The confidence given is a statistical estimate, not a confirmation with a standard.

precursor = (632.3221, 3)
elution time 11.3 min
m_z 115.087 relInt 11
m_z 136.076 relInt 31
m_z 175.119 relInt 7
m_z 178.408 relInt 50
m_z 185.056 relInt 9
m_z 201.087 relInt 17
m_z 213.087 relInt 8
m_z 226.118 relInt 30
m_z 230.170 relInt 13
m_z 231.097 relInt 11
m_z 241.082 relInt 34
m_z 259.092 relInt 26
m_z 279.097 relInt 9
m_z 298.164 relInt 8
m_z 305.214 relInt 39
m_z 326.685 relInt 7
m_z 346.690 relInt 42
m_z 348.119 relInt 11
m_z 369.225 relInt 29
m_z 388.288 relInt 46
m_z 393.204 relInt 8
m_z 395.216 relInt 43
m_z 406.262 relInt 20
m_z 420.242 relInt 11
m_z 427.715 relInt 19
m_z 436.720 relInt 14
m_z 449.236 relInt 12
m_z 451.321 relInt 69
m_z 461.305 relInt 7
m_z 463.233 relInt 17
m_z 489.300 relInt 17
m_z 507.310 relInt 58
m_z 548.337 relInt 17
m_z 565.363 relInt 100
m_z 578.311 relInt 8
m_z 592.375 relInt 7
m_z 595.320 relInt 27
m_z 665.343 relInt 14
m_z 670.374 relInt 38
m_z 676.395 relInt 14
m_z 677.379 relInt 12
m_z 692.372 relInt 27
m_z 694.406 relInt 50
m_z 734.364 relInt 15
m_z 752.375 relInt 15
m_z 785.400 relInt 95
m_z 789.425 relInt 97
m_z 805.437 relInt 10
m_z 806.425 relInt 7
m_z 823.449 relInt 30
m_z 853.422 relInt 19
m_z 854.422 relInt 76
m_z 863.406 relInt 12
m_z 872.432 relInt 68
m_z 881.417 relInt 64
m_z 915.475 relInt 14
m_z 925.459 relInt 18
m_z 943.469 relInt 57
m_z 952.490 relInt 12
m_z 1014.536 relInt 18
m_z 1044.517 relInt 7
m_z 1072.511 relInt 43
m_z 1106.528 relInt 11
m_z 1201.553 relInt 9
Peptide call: (+304.21)-TTYDSAEEENK(+304.21), almost certain, 99%
PTMs: a TMTpro tag on the N-terminus and a TMTpro tag on K11 | Formula: C68[13C]14H129N15[15N]4O31 | Theoretical neutral mass: 1893.9453 Da | Precursor mass error: -0.4 ppm | Cleavages seen: 10 of 10 | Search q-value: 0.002 | Precursor neutral mass: 1893.944 Da
Fragment ions: 136.076 [Y immonium] | 201.087 [int. AE] | 231.097 [int. EE-CO] | 241.082 [int. EE-H2O] | 259.092 [int. EE] | 279.097 [int. YD] | 305.214 [cleaved tag] | 406.262 [b1] | 451.321 [y1] | 489.300 [b2-H2O] | 507.310 [b2] | 548.337 [y2-NH3] | 565.363 [y2] | 670.374 [b3] | 676.395 [y3-H2O] | 677.379 [y3-NH3] | 694.406 [y3] | 785.400 [b4] | 805.437 [y4-H2O] | 806.425 [y4-NH3] | 823.449 [y4] | 854.422 [b5-H2O] | 872.432 [b5] | 915.475 [a6] | 925.459 [b6-H2O] | 943.469 [b6] | 952.490 [y5] | 1044.517 [a7] | 1072.511 [b7] | 1201.553 [b8]

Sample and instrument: Sample organism: Homo sapiens. Experimental condition: strain: HCT116; material: cell lysate; extract: soluble fraction after 48-58 °C heat gradient; multiplexed treatments: water control, O-acetyl-ADP-ribose, ADP-ribose, nicotinamide, NAD, AMP (1 mM each). Digestion protease: trypsin. These are HCD spectra acquired on Orbitrap Fusion Lumos.